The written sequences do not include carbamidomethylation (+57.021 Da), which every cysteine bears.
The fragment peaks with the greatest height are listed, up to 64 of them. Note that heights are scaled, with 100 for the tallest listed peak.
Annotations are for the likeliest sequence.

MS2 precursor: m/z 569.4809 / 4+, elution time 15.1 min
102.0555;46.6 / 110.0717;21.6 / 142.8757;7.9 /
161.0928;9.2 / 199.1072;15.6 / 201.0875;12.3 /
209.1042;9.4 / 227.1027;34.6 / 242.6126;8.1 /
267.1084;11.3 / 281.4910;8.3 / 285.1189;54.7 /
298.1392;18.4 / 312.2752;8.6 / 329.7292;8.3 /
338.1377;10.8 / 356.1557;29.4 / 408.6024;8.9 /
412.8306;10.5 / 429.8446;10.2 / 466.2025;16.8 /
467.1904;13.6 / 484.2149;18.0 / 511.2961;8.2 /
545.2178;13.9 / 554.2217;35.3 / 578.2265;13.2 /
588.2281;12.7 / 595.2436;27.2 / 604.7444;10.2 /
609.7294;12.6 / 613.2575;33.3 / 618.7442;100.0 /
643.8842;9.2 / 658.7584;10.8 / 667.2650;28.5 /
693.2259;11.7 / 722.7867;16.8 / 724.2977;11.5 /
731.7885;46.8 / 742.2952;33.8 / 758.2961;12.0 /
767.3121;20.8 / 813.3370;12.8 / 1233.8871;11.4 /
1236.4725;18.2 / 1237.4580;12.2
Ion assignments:
- 102.0555: imm. E
- 110.0717: imm. H
- 199.1072: int. EP-CO
- 201.0875: int. EA
- 209.1042: int. AH
- 227.1027: int. EP
- 242.6126: y4(2+)
- 267.1084: y2-H2O
- 285.1189: y2
- 298.1392: int. PEA
- 356.1557: y3
- 412.8306: b11(3+)
- 466.2025: y4-H2O
- 467.1904: y4-NH3
- 484.2149: y4
- 545.2178: b10-H2O(2+)
- 554.2217: b5
- 595.2436: y5-H2O
- 609.7294: b11-H2O(2+)
- 613.2575: y5
- 618.7442: b11(2+)
- 667.2650: b12(2+)
- 722.7867: b13-H2O(2+)
- 724.2977: y6-H2O
- 731.7885: b13(2+)
- 742.2952: y6
- 758.2961: b14-H2O(2+)
- 767.3121: b14(2+)
- 813.3370: y7
- 1236.4725: b11
Best hit: ASEEHEGHTEEPEAEEQAHE (fairly high)
Modifications: none
Precursor error: +0.0 ppm
Share of listed intensity explained: 81%
Cleavages seen: 9 of 19
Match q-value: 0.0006
From protein: Microtubule-associated protein RP/EB family member 2 (MAPRE2, Q15555)
Taxon: Homo sapiens
Neutral mass: 2273.894 Da
Termini: one end was not made by the enzyme
Order not fixed by the main ion series: A1-H5, E6-E11, H19-E20

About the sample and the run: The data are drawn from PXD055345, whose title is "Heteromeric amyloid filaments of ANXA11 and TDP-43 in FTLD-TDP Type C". Sample: Homo sapiens. Recorded for this sample: material: prefrontal cortex, sarkosyl-insoluble filament extract; clinical group: FTLD-TDP type C; extract: sarkosyl-insoluble, chymotrypsin digest; fraction: 5. Proteins were cut into peptides with chymotrypsin. These are HCD spectra acquired on Q Exactive Plus.